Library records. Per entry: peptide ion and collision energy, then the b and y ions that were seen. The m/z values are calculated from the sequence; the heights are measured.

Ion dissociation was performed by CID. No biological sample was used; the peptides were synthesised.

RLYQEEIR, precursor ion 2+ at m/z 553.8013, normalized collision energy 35
175.119 / 15 y1
270.192 / 4 b2
273.648 / 1 y4^2
281.161 / 1 b4^2
288.203 / 50 y2
337.677 / 1 y5^2
345.682 / 1 b5^2
410.203 / 2 b6^2
417.246 / 22 y3
419.209 / 2 y6^2
433.256 / 8 b3
466.745 / 4 b7^2
561.314 / 8 b4
674.347 / 6 y5
690.357 / 33 b5
819.400 / 100 b6
837.410 / 18 y6
932.484 / 36 b7
950.494 / 24 y7

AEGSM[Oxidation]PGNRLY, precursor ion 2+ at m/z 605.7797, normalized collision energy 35
182.081 / 2 y1
201.087 / 2 b2
258.108 / 2 b3
295.165 / 4 y2
345.140 / 2 b4
360.195 / 1 y6^2
433.713 / 4 y7^2
451.266 / 9 y3
458.701 / 5 b9^2
477.229 / 2 y8^2
492.176 / 20 b5
505.740 / 13 y9^2
515.243 / 23 b10^2
565.309 / 7 y4
570.261 / 3 y10^2
589.229 / 1 b6
622.331 / 3 y5
646.250 / 1 b7
719.383 / 100 y6
760.293 / 2 b8
866.419 / 6 y7
916.394 / 6 b9
953.451 / 2 y8
1010.472 / 7 y9
1029.478 / 2 b10
1139.515 / 1 y10

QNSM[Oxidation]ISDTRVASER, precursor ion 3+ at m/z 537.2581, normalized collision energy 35
175.119 / 2 y1
196.100 / 1 y3^2
231.619 / 1 y4^2
243.109 / 1 b2
281.153 / 1 y5^2
304.162 / 1 y2
330.141 / 1 b3
359.204 / 1 y6^2
391.194 / 1 y3
409.728 / 100 y7^2
462.231 / 3 y4
467.241 / 7 y8^2
477.176 / 2 b4
510.757 / 25 y9^2
525.238 / 4 b9^2
561.299 / 2 y5
567.299 / 11 y10^2
590.260 / 1 b5
610.290 / 1 b11^2
640.817 / 3 y11^2
653.806 / 1 b12^2
677.292 / 1 b6
684.333 / 12 y12^2
717.400 / 1 y6
718.328 / 1 b13^2
741.354 / 2 y13^2
792.319 / 4 b7
818.448 / 1 y7
893.367 / 1 b8
1049.468 / 1 b9

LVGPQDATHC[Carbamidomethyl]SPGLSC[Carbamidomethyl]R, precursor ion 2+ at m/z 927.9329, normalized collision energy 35
270.181 / 1 b3
335.150 / 2 y2
367.234 / 1 b4
422.182 / 5 y3
460.235 / 1 b9^2
495.293 / 1 b5
535.266 / 2 y4
537.234 / 1 y9^2
540.251 / 1 b10^2
583.767 / 1 b11^2
592.287 / 5 y5
610.320 / 2 b6
623.277 / 1 y11^2
632.293 / 1 b12^2
680.790 / 1 y12^2
681.357 / 3 b7
689.340 / 26 y6
717.346 / 1 b14^2
744.820 / 1 y13^2
760.862 / 1 b15^2
776.372 / 17 y7
782.404 / 3 b8
793.346 / 20 y14^2
821.857 / 100 y15^2
871.391 / 10 y16^2
919.463 / 30 b9
936.403 / 14 y8
1073.462 / 19 y9
1079.494 / 9 b10
1166.526 / 11 b11
1174.509 / 12 y10
1245.546 / 15 y11
1263.579 / 1 b12
1320.600 / 1 b13
1360.573 / 6 y12
1433.684 / 4 b14
1488.632 / 1 y13
1520.716 / 1 b15
1585.685 / 1 y14
1642.706 / 2 y15
1680.747 / 1 b16
1741.774 / 1 y16

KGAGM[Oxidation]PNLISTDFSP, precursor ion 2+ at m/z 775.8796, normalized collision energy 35
257.161 / 1 b3
314.182 / 1 b4
350.171 / 2 y3
393.202 / 1 b8^2
449.744 / 1 b9^2
461.218 / 8 b5
465.198 / 1 y4
493.260 / 1 b10^2
558.270 / 1 b6
566.246 / 2 y5
601.298 / 13 b12^2
653.278 / 10 y6
672.313 / 3 b7
674.832 / 34 b13^2
718.348 / 100 b14^2
766.362 / 19 y7
785.397 / 5 b8
879.446 / 1 y8
898.482 / 36 b9
985.514 / 7 b10
993.489 / 1 y9
1086.561 / 6 b11
1090.542 / 5 y10
1201.588 / 6 b12
1237.577 / 1 y11
1294.598 / 1 y12
1348.657 / 18 b13
1365.635 / 1 y13
1422.657 / 1 y14
1435.689 / 8 b14

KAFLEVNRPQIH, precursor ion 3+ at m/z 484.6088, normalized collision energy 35
156.077 / 13 y1
199.113 / 1 y3^2
200.139 / 1 b2
247.640 / 1 y4^2
269.161 / 2 y2
295.171 / 1 b5^2
325.690 / 1 y5^2
347.208 / 1 b3
382.712 / 1 y6^2
401.727 / 1 b7^2
432.246 / 11 y7^2
460.292 / 1 b4
479.777 / 1 b8^2
494.272 / 4 y4
496.767 / 7 y8^2
528.303 / 1 b9^2
553.309 / 14 y9^2
589.334 / 3 b5
592.333 / 8 b10^2
626.844 / 51 y10^2
648.875 / 43 b11^2
662.362 / 100 y11^2
688.403 / 1 b6
764.416 / 3 y6
802.446 / 1 b7
863.485 / 2 y7
958.547 / 1 b8
992.527 / 2 y8
1055.600 / 1 b9
1105.611 / 1 y9
1183.658 / 1 b10

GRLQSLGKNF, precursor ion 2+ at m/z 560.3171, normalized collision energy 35
166.086 / 1 y1
214.130 / 3 b2
280.129 / 22 y2
327.214 / 3 b3
328.198 / 2 b6^2
333.184 / 1 y6^2
356.709 / 1 b7^2
397.214 / 1 y7^2
408.224 / 5 y3
420.756 / 15 b8^2
455.272 / 27 b4
465.246 / 15 y4
477.778 / 90 b9^2
542.305 / 32 b5
578.330 / 3 y5
655.389 / 61 b6
665.362 / 8 y6
712.410 / 49 b7
793.420 / 1 y7
840.505 / 100 b8
906.504 / 3 y8
954.548 / 1 b9

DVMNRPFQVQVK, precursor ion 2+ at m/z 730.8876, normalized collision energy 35
215.103 / 1 b2
246.181 / 10 y2
346.143 / 1 b3
357.174 / 11 b6^2
374.240 / 7 y3
423.248 / 1 y7^2
430.708 / 1 b7^2
460.186 / 1 b4
473.308 / 13 y4
501.298 / 8 y8^2
544.271 / 16 b9^2
558.320 / 5 y9^2
601.367 / 7 y5
608.301 / 9 b10^2
616.287 / 31 b5
623.840 / 18 y10^2
657.835 / 13 b11^2
673.374 / 100 y11^2
713.340 / 11 b6
748.435 / 1 y6
845.488 / 26 y7
860.408 / 12 b7
988.467 / 36 b8
1001.589 / 9 y8
1087.535 / 40 b9
1115.632 / 4 y9
1215.594 / 48 b10
1246.672 / 2 y10
1314.662 / 32 b11

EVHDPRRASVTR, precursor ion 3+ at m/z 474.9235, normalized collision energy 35
175.119 / 24 y1
188.121 / 1 y3^2
229.118 / 16 b2
241.106 / 2 b4^2
267.156 / 1 y5^2
276.167 / 3 y2
289.632 / 1 b5^2
345.206 / 27 y6^2
366.177 / 47 b3
423.257 / 11 y7^2
462.267 / 21 y4
471.783 / 61 y8^2
481.204 / 100 b4
481.252 / 100 b8^2
524.768 / 3 b9^2
529.297 / 47 y9^2
533.304 / 57 y5
574.302 / 11 b10^2
578.257 / 1 b5
597.826 / 25 y10^2
624.826 / 20 b11^2
647.360 / 11 y11^2
689.405 / 21 y6
734.358 / 3 b6

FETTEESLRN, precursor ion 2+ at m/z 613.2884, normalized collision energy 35
277.118 / 47 b2
289.162 / 20 y2
374.185 / 1 y6^2
378.166 / 16 b3
402.246 / 14 y3
424.709 / 1 y7^2
475.233 / 10 y8^2
479.214 / 4 b4
489.278 / 40 y4
539.754 / 2 y9^2
547.262 / 100 b9^2
608.256 / 1 b5
618.321 / 26 y5
737.299 / 10 b6
747.363 / 31 y6
824.331 / 4 b7
848.411 / 33 y7
937.415 / 8 b8
949.458 / 98 y8
1078.501 / 2 y9
1093.516 / 43 b9

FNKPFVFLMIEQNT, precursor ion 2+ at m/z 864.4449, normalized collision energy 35
262.119 / 4 b2
362.167 / 11 y3
390.214 / 9 b3
487.266 / 4 b4
491.210 / 21 y4
497.281 / 1 b8^2
562.802 / 1 b9^2
604.294 / 34 y5
619.344 / 9 b10^2
634.335 / 17 b5
683.865 / 5 b11^2
733.403 / 100 b6
735.334 / 61 y6
790.911 / 13 y13^2
848.418 / 34 y7
880.472 / 38 b7
993.556 / 72 b8
995.487 / 68 y8
1094.555 / 9 y9
1124.596 / 76 b9
1237.680 / 86 b10
1241.623 / 1 y10
1338.676 / 34 y11
1366.723 / 34 b11
1466.771 / 6 y12
1494.781 / 19 b12
1580.814 / 1 y13
1608.824 / 1 b13

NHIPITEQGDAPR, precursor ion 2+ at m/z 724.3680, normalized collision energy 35
252.109 / 15 b2
272.172 / 1 y2
322.162 / 1 y6^2
343.209 / 5 y3
365.193 / 36 b3
403.214 / 1 b7^2
437.207 / 1 y8^2
458.236 / 1 y4
462.246 / 1 b4
467.243 / 1 b8^2
493.749 / 1 y9^2
515.257 / 1 y5
542.275 / 1 y10^2
553.267 / 1 b10^2
575.330 / 1 b5
598.817 / 4 y11^2
637.312 / 1 b12^2
643.316 / 2 y6
667.347 / 2 y12^2
676.378 / 1 b6
772.358 / 1 y7
805.420 / 1 b7
873.406 / 3 y8
933.479 / 1 b8
986.490 / 1 y9
990.500 / 1 b9
1083.543 / 100 y10
1105.527 / 5 b10
1176.564 / 1 b11
1196.627 / 9 y11
1273.617 / 1 b12
1333.686 / 1 y12

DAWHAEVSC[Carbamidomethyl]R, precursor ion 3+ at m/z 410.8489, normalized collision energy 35
168.078 / 1 y2^2
175.119 / 1 y1
187.071 / 13 b2
211.594 / 4 y3^2
255.608 / 1 b4^2
261.129 / 5 y4^2
291.127 / 1 b5^2
325.650 / 1 y5^2
335.150 / 3 y2
355.648 / 6 b6^2
361.169 / 1 y6^2
373.151 / 2 b3
405.182 / 1 b7^2
422.182 / 19 y3
429.698 / 6 y7^2
448.698 / 2 b8^2
510.210 / 1 b4
521.250 / 9 y4
522.738 / 100 y8^2
528.714 / 1 b9^2
558.256 / 3 y9^2
581.247 / 1 b5
650.293 / 1 y5
710.289 / 6 b6
721.330 / 2 y6
809.358 / 1 b7
858.389 / 1 y7
896.390 / 1 b8

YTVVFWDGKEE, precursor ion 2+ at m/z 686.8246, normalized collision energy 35
265.118 / 7 b2
277.103 / 6 y2
289.127 / 1 y5^2
364.187 / 12 b3
382.167 / 3 y6^2
405.198 / 6 y3
455.701 / 2 y7^2
462.219 / 23 y4
463.255 / 28 b4
505.235 / 1 y8^2
554.769 / 5 y9^2
577.246 / 30 y5
605.293 / 2 y10^2
610.324 / 14 b5
613.298 / 19 b10^2
763.326 / 68 y6
796.403 / 10 b6
910.394 / 100 y7
911.430 / 61 b7
968.451 / 4 b8
1009.463 / 44 y8
1096.546 / 30 b9
1108.531 / 25 y9
1209.579 / 2 y10
1225.589 / 24 b10